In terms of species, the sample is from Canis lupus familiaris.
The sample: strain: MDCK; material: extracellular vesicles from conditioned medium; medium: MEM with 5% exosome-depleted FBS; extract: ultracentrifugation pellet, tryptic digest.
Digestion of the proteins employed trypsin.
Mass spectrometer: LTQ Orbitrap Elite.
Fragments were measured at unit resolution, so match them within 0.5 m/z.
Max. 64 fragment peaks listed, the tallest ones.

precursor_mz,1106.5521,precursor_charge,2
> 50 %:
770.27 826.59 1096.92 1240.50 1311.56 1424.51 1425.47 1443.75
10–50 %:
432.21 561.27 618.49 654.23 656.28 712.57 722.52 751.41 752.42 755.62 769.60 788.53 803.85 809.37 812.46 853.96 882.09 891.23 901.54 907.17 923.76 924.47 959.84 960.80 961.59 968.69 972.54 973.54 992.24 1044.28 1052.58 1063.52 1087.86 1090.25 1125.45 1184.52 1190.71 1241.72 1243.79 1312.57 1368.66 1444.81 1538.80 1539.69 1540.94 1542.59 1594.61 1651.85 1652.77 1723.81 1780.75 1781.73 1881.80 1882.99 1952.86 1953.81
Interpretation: [+57.0215]-AYTNFDAERDALNIETAIK (70%) or other (30%)
Neutral mass: 2211.090 Da
Matched peaks: y4 432.21; y5 561.27; y7 788.53; y8 901.54; y9 972.54; y11 1243.79; y13 1443.75; y13 2+ 722.52; b5 654.23; b9 1125.45; b10 1240.50; b11 1311.56; b12 1424.51; b13 1538.80; b14 1651.85; b14 2+ 826.59; b15 1780.75; b16 1881.80; b17 1952.86; b6-H2O 751.41; b11 2+ or y6-H2O 656.28; b11 M+1 1312.57; b12 M+1 1425.47; y13 M+1 1444.81; b13 M+1 1539.69; b14 M+1 1652.77; b15 M+1 1781.73; b16 M+1 1882.99; b17 M+1 1953.81